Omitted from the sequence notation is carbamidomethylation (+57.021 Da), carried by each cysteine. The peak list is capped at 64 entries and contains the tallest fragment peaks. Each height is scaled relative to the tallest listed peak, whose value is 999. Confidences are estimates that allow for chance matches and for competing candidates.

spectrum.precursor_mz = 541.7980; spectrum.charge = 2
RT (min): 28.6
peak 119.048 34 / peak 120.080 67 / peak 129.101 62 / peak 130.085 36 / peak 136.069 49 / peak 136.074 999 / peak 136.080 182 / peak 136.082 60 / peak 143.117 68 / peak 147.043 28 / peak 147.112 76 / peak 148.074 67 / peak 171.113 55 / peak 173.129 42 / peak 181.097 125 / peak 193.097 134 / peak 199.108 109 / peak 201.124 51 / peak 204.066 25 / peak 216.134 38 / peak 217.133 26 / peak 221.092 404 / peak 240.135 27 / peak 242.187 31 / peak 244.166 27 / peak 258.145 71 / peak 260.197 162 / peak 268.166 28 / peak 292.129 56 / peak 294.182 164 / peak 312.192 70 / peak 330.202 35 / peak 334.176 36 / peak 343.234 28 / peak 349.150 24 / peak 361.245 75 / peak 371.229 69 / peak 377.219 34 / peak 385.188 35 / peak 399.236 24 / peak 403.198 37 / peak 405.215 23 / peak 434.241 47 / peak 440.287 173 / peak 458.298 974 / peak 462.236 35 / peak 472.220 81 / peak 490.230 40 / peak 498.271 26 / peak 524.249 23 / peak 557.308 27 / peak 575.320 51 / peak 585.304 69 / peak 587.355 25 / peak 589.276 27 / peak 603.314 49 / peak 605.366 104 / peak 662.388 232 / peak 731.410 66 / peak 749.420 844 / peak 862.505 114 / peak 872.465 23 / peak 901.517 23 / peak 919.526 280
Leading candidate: YGISGFPTLK
Assignment confidence: 0.99
PTMs: none
Precursor mass error: +0.6 ppm
Share of listed intensity explained: 82%
Bonds covered: 9 of 9
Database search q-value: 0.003
Protein: protein disulfide-isomerase (LOC111018238, A0A6J1D8J3)
Identified fragments: y1 147.112 | y2 260.197 | y3 361.245 | y4 458.298 | y5 605.366 | y6 662.388 | y7 749.420 | y8 862.505 | y9 919.526 | b2 221.092 | b3 334.176 | y1-18 129.101 | y1-17 130.085 | y2-18 242.187 | y3-18 343.234 | y4-18 440.287 | y5-18 587.355 | y5-18^2+ 294.182 | y7-18 731.410 | y9-18 901.517 | b4-18 403.198 | a2 193.097 | int GI-28 143.117 | int GI 171.113 | int IS-28 173.129 | int PT-18 181.097 | int PT 199.108 | int IS 201.124 | int GIS-18 240.135 | int GIS 258.145 | int SGF 292.129 | int PTL 312.192 | int ISGF 405.215 | imm(F) 120.080 | imm(Y) 136.074

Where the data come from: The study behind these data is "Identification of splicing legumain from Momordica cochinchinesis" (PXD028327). organism=Momordica cochinchinensis. Protein cleavage by trypsin. Mass spectrometer: LTQ Orbitrap Elite. Fragmentation method: HCD.